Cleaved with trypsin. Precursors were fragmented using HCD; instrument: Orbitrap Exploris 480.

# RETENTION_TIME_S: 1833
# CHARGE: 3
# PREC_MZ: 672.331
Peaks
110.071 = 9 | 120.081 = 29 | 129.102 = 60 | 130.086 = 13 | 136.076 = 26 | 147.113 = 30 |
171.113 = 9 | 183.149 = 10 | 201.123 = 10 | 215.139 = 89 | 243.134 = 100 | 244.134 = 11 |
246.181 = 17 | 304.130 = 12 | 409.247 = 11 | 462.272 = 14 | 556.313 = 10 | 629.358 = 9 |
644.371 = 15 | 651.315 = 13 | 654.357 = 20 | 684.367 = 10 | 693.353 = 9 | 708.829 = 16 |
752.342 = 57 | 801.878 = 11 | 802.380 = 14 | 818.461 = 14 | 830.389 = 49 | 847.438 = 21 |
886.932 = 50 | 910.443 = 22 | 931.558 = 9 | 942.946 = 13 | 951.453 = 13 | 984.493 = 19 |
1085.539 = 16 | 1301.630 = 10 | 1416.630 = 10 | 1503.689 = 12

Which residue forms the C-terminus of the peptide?
Lysine, K.

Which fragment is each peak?
147.113,y1 +K
246.181,y2 +V
409.247,y3 +Y
556.313,y4 +F
684.367,y5 +Q
847.438,y6 +Y
984.493,y7 +H
1085.539,y8 +T
1301.630,y10 +SE
651.315,y10(2+)
1416.630,y11 +D
708.829,y11(2+)
1503.689,y12 +S
752.342,y12(2+)
801.878,y13(2+) +V
830.389,y14(2+) +G
886.932,y15(2+) +L
951.453,y16(2+) +E
243.134,b2 +IE
129.102,y1-18
130.086,y1-17
942.946,y16-17(2+)
215.139,a2
171.113,int(LG)
110.071,Imm-H
120.081,Imm-F
136.076,Imm-Y
802.380,y13(2+)+i

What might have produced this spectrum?
IELGVSDSETHYQFYVK, very strong

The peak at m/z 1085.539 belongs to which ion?
m/z 1085.539 is due to y8, that is, the last 8 residues (THYQFYVK), charge 1+.

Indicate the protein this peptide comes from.
histidine kinase (Celly_1787, F0RBX6, Cellulophaga lytica), residues 316 to 332.

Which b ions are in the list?
b2.

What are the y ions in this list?
y1, y2, y3, y4, y5, y6, y7, y8, y10, y11, y12, y13, y14, y15 and y16.